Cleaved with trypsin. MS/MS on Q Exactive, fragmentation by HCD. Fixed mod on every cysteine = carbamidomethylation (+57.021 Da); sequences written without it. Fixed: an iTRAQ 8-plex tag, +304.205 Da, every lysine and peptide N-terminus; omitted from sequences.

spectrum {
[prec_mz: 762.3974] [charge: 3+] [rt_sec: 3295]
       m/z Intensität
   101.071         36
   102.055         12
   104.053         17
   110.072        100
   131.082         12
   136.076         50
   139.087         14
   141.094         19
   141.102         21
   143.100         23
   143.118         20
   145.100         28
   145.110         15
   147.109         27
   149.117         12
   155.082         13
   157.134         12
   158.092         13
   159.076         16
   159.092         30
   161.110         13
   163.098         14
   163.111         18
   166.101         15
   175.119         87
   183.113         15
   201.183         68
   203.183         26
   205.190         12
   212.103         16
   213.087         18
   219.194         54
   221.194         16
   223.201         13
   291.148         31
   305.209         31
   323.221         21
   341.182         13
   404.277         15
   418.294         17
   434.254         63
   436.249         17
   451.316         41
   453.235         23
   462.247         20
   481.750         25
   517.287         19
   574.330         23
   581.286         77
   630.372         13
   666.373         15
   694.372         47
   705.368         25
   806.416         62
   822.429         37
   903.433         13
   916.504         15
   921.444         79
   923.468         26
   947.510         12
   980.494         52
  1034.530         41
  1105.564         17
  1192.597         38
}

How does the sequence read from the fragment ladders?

The precursor ion (m/z 762.3974, charge 3+) has a neutral mass of 2284.170 Da.

y series read C-terminus first; origin at water plus a proton (19.018):
y1 175.119: +156.101 = R
y 574.330: +399.211 = residues left unassigned
y 705.368: +131.038 = M
y 806.416: +101.048 = T
y 921.444: +115.028 = D
y 1034.530: +113.086 = L/I
y 1105.564: +71.034 = A
y 1192.597: +87.033 = S
Beyond the last y ion, up to the whole peptide (MH+): 1092.58 = residues left unassigned

The b ions, taken from the N-terminus, build up from a proton (1.007):
b1 434.254: +433.247 = E with the terminal +304.21
b2 581.286: +147.032 = M(+15.99)
b3 694.372: +113.086 = L/I
b4 822.429: +128.057 = Q
b5 923.468: +101.039 = T
b6 980.494: +57.026 = G

The complement of y 1192.597 lies 113.09 from b 980.494: L/I

Sequence with mass gaps: EM(+15.99)LQTGLSALDTM[399.211 Da]R. L = Leu or Ile.

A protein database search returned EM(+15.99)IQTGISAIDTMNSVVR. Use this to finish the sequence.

NSVV weighs 399.212, for the gap of 399.211.
Peptide mass: 2284.171 Da (calculated).

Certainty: 0.99
Assignments:
175.119  y1
921.444  y8
581.286  b2
434.254  b1
806.416  y7
980.494  b6
694.372  b3
1034.530  y9
1192.597  y11
822.429  b4
101.071  imm. Q
305.209  tag ion
923.468  b5
705.368  y6
574.330  y5
517.287  b2-CH4SO
104.053  imm. M
1105.564  y10
159.076  int TG
916.504  b6-CH4SO
666.373  a3
903.433  y8-H2O
158.092  y1-NH3
630.372  b3-CH4SO
131.082  int TG-CO
102.055  imm. E